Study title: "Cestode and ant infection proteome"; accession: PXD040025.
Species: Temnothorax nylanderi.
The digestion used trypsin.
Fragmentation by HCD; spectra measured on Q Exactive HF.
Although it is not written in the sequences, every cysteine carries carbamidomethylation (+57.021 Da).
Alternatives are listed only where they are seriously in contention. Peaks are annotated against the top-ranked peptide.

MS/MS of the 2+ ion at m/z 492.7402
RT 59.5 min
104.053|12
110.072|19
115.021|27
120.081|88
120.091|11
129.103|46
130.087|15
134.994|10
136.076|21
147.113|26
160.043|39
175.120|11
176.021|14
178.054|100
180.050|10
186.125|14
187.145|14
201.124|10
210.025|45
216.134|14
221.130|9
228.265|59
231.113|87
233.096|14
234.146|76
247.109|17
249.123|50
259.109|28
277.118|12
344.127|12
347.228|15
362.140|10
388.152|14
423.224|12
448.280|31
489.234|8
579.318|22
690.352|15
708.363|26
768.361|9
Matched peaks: F immonium (120.081), y2 (234.146), a2 (249.123), y1-18 (129.103), y4 (448.280), b2-18 (259.109), y1 (147.113), y6 (708.363), y5 (579.318), y6-18 (690.352), y1-17 (130.087), y3 (347.228), y2-18 (216.134), int(MT) (233.096), b3-18 (388.152), b2 (277.118), M immonium (104.053), int(EMT-18) (344.127), int(IS) (201.124), int(EMT) (362.140)
Proposed peptide: EFEMTISK [0.99]
Modifications: none; Matched intensity: 50%; Bond coverage: 6 of 7; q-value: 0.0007; Order taken from the database: E1-F2